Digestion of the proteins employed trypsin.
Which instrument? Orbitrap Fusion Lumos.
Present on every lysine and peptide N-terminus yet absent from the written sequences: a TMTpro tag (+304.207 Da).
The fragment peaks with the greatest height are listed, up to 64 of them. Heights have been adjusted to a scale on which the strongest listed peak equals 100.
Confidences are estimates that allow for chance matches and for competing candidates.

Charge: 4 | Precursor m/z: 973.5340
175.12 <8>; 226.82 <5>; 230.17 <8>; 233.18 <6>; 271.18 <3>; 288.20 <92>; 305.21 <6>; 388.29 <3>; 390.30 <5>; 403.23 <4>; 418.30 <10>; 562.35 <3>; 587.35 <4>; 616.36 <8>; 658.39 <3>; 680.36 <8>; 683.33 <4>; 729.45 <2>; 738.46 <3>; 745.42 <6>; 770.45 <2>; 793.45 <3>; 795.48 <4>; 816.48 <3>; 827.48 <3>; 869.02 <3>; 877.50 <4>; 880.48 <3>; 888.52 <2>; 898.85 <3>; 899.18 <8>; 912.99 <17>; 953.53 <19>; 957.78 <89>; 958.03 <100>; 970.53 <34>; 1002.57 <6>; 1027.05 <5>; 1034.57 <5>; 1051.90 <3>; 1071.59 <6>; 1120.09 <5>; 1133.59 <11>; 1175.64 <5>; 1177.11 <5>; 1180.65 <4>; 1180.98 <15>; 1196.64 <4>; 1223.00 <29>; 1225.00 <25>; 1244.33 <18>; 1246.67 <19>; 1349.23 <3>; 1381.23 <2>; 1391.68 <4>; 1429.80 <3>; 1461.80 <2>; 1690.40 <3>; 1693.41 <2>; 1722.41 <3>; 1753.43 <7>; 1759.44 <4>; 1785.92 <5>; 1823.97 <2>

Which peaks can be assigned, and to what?
175.12 = y1, 271.18 = y2-NH3, 288.20 = y2, 305.21 = intact tag, 390.30 = a1, 403.23 = y3, 418.30 = b1, 587.35 = y5, 616.36 = b3-CH4SO, 658.39 = y6, 680.36 = b3, 729.45 = b4-CH4SO, 745.42 = y7, 770.45 = b8²⁺, 793.45 = b4, 816.48 = b5-CH4SO, 827.48 = b9²⁺, 880.48 = b5, 970.53 = y9, 1034.57 = b12²⁺, 1133.59 = y10, 1391.68 = y12, 1823.97 = y13

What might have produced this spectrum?
LM[+15.9949]DLSINKNWIDKEEYPQSAAIDLR
Reliability: secure
Alternatives: -